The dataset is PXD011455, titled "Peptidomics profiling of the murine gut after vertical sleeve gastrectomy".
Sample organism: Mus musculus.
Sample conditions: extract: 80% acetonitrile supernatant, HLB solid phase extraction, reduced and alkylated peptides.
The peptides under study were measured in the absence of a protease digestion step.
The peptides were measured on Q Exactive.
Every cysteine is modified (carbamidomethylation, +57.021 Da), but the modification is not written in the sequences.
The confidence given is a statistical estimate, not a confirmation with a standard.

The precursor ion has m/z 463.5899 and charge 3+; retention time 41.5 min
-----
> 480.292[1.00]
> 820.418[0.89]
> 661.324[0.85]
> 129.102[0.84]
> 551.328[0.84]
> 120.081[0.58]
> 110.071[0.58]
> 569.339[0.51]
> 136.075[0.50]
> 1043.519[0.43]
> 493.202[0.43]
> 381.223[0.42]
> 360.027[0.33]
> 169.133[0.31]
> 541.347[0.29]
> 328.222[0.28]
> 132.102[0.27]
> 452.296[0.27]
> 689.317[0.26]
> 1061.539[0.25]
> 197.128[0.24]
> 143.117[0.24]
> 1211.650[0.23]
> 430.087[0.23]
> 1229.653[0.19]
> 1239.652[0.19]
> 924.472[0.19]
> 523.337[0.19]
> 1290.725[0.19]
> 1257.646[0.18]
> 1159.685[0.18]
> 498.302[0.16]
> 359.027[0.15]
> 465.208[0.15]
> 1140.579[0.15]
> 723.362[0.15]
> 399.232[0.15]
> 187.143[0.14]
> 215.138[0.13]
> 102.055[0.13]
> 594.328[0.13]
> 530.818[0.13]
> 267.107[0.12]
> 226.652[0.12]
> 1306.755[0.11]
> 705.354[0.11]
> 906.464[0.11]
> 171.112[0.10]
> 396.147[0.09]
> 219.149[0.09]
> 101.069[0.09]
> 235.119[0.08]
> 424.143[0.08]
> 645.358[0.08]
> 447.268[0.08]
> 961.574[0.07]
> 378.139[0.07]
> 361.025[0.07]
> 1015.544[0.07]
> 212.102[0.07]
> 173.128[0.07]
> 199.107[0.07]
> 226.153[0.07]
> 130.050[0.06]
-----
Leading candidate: ELRVAPEEHPVL (high, 99%)
Calculated mass: 1387.7460 Da; Observed mass: 1387.748 Da; Order not fixed by the main ion series: E1-R3, P10-V11
Ions assigned: a1 102.055; immonium H 110.071; y1 132.102; VA-28 internal 143.117; PV-28 internal 169.133; VA internal 171.112; PV internal 197.128; a2 215.138; HP internal 235.119; EH internal 267.107; y3 328.222; EEH-18 internal 378.139; b3-18 381.223; EEH internal 396.147; b3 399.232; y4-18 447.268; b4-18 480.292; PEEH internal 493.202; b4 498.302; a5 541.347; b5-18 551.328; b5 569.339; y5 594.328; y6-18 705.354; y6 723.362; y7 820.418; b8-18 906.464; b8 924.472; b9-18 1043.519; b9 1061.539; b10-18 1140.579; a11 1229.653; b11-18 1239.652; b11 1257.646